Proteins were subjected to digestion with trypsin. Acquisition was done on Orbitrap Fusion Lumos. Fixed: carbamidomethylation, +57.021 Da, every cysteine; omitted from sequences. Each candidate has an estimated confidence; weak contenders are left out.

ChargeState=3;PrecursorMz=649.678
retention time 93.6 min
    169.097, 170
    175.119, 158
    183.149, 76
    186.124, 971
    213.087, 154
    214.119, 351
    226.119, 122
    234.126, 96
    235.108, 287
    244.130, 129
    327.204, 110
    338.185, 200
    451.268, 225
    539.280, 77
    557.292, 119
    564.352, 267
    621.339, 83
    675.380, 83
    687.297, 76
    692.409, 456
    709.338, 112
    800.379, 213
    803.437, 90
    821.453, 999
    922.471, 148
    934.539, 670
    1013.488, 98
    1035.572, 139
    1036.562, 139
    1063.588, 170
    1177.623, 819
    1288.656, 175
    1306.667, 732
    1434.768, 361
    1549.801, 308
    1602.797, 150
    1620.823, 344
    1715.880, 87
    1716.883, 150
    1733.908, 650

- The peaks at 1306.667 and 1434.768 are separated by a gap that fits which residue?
  The observed gap, 128.101, agrees with the residue mass of lysine (K), 128.095.

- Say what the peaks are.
  m/z 175.119: y1+
m/z 338.185: y2+
m/z 451.268: y3+
m/z 564.352: y4+
m/z 692.409: y5+
m/z 821.453: y6+
m/z 934.539: y7+
m/z 1063.588: y8+
m/z 1177.623: y9+
m/z 1306.667: y10+
m/z 1434.768: y11+
m/z 1549.801: y12+
m/z 1620.823: y13+
m/z 1733.908: y14+
m/z 214.119: b2+
m/z 327.204: b3+
m/z 1013.488: b9+
m/z 675.380: y5-NH3+
m/z 803.437: y6-H2O+
m/z 1288.656: y10-H2O+
m/z 1602.797: y13-H2O+
m/z 1715.880: y14-H2O+
m/z 1716.883: y14-NH3+
m/z 186.124: a2+
m/z 244.130: internal-DK

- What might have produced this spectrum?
  NVIADKENEIEQLLYR
Certainty: near certain
Next best: nothing close

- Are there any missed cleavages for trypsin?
  The count is 1, after K6.

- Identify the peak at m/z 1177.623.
  That peak, m/z 1177.623, is y9+: the last 9 residues (NEIEQLLYR), charge 1+.

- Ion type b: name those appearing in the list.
  b2, b3 and b9.

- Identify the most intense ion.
  It is y6+ at m/z 821.453: the last 6 residues (EQLLYR), charge 1+.